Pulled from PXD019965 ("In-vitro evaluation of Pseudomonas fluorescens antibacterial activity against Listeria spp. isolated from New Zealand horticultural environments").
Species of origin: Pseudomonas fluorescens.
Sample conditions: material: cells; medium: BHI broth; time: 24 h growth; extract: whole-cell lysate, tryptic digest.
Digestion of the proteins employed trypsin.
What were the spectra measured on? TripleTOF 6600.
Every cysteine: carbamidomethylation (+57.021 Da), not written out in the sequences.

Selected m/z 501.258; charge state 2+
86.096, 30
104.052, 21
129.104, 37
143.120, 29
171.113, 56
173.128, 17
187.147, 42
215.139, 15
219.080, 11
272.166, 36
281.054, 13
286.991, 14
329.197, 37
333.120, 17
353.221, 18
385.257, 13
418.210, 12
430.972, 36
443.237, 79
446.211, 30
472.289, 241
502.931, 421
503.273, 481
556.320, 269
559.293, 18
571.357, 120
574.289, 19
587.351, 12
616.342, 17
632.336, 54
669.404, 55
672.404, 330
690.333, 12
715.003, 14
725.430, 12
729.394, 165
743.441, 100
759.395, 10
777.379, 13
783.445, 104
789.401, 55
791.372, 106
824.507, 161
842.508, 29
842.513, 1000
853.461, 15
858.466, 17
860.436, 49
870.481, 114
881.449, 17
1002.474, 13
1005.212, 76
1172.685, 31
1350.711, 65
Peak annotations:
- 329.197: y3
- 443.237: y4
- 556.320: y5
- 669.404: y6
- 783.445: y7
- 870.481: y8
- 219.080: b2
- 333.120: b3
- 446.211: b4
- 559.293: b5
- 853.461: y8-17
- 418.210: a4
- 86.096: imm L/I
- 104.052: imm M
Proposed sequence: MSNILNPGR
Confidence: 90%
Alternatives: n/a
PTMs: none; Theoretical neutral mass: 1000.5124 Da; Bond coverage: 6 of 8; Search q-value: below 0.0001; From protein: Probable allantoicase (alc, Q3KFK9); Protein's organism: Pseudomonas fluorescens; Stretches of unproven order: P7-R9